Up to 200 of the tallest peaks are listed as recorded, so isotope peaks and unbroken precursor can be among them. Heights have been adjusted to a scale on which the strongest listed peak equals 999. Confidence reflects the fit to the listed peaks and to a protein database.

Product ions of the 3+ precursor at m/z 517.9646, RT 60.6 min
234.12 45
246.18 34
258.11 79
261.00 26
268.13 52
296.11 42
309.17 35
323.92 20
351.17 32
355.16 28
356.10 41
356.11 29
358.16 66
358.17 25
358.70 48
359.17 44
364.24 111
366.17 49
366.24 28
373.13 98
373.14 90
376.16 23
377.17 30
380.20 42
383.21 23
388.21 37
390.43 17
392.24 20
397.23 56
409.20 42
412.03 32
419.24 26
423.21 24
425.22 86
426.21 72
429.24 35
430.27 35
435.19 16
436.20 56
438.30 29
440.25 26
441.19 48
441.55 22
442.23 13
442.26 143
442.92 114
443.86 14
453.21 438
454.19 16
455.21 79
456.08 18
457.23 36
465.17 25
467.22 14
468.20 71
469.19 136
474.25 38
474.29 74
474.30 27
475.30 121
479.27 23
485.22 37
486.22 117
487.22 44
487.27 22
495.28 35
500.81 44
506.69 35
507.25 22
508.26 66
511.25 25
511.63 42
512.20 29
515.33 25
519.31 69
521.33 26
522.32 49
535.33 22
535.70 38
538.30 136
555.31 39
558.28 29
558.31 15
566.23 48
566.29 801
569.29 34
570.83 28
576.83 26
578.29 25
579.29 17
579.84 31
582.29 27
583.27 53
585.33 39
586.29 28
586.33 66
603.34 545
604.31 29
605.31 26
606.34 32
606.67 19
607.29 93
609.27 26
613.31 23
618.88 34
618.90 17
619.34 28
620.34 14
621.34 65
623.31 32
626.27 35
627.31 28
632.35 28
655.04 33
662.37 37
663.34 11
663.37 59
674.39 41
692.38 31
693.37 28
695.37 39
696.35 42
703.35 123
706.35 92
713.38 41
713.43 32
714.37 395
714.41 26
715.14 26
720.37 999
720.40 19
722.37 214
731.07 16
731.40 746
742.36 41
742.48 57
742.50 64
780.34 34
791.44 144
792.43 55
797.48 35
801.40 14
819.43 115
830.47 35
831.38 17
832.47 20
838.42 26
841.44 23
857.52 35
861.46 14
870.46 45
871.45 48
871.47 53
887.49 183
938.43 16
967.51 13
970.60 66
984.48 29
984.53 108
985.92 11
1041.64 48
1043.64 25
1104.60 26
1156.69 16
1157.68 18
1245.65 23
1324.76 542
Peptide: NIPADAIDKVQVLR
Match probability: 90%
Also possible: nothing close
Intensity explained: 9%
Bond coverage: 7 of 13
Measured neutral mass: 1550.872 Da
Explained peaks:
* 1324.76 = y12
* 442.26 = y12+++
* 970.60 = y8
* 742.50 = y6
* 1041.64 = y9
* 695.37 = b7
* 857.52 = y7
* 582.29 = b6
* 521.33 = y9++
* 511.25 = b5
* 515.33 = y4
* 1156.69 = y10
Looks chimeric with: SDIHLPGVQEDLVK [z=3] - b4 453.21, b5 566.29, y5 603.34, b7 720.37, y6 731.40, b8 819.43, y8 887.49, y9 984.53

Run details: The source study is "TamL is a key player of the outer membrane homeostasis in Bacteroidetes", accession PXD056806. The sample was taken from Flavobacterium johnsoniae. Recorded for this sample: medium: CYE medium. Digested with trypsin. Acquisition was done on timsTOF Pro.